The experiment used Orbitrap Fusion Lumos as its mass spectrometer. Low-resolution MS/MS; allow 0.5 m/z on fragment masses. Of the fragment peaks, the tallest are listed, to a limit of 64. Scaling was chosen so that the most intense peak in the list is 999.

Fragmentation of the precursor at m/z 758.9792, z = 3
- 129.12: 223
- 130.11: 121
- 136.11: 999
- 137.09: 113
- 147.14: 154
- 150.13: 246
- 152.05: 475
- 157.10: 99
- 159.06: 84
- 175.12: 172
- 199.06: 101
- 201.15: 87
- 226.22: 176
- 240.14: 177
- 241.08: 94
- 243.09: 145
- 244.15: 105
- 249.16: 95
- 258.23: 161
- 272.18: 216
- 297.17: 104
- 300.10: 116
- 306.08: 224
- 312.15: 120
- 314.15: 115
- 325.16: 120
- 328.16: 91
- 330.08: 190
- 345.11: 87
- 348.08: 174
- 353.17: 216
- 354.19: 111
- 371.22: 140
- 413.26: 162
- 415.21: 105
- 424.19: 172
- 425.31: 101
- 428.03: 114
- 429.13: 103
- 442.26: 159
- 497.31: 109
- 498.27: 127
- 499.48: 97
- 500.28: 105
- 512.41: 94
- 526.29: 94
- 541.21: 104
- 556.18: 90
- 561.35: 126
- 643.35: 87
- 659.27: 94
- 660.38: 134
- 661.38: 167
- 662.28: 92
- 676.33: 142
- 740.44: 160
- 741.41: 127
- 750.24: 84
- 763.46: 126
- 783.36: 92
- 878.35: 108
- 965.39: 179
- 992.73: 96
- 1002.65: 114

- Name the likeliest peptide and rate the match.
  EQLAVNQVNSESDSDSEES[+79.9663]K
Posterior probability: 0.85
Close rivals: EQLAVNQVNSESDSDS[+79.9663]EESK (prob. 0.10)
Localization is not certain.

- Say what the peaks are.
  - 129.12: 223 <y1-H2O>
- 130.11: 121 <?>
- 136.11: 999 <?>
- 137.09: 113 <?>
- 147.14: 154 <y1>
- 150.13: 246 <?>
- 152.05: 475 <?>
- 157.10: 99 <?>
- 159.06: 84 <?>
- 175.12: 172 <?>
- 199.06: 101 <?>
- 201.15: 87 <?>
- 226.22: 176 <?>
- 240.14: 177 <b2-H2O>
- 241.08: 94 <?>
- 243.09: 145 <?>
- 244.15: 105 <?>
- 249.16: 95 <?>
- 258.23: 161 <b2>
- 272.18: 216 <?>
- 297.17: 104 <?>
- 300.10: 116 <?>
- 306.08: 224 <?>
- 312.15: 120 <?>
- 314.15: 115 <y2>
- 325.16: 120 <?>
- 328.16: 91 <?>
- 330.08: 190 <?>
- 345.11: 87 <y3-H3PO4>
- 348.08: 174 <?>
- 353.17: 216 <b3-H2O>
- 354.19: 111 <?>
- 371.22: 140 <b3>
- 413.26: 162 <?>
- 415.21: 105 <?>
- 424.19: 172 <b4-H2O>
- 425.31: 101 <?>
- 428.03: 114 <?>
- 429.13: 103 <?>
- 442.26: 159 <b4>
- 497.31: 109 <?>
- 498.27: 127 <?>
- 499.48: 97 <?>
- 500.28: 105 <?>
- 512.41: 94 <?>
- 526.29: 94 <?>
- 541.21: 104 <b5>
- 556.18: 90 <?>
- 561.35: 126 <y5-H3PO4>
- 643.35: 87 <?>
- 659.27: 94 <y5>
- 660.38: 134 <?>
- 661.38: 167 <?>
- 662.28: 92 <?>
- 676.33: 142 <y6-H3PO4>
- 740.44: 160 <?>
- 741.41: 127 <?>
- 750.24: 84 <?>
- 763.46: 126 <?>
- 783.36: 92 <b7>
- 878.35: 108 <y8-H3PO4>
- 965.39: 179 <y9-H3PO4>
- 992.73: 96 <?>
- 1002.65: 114 <?>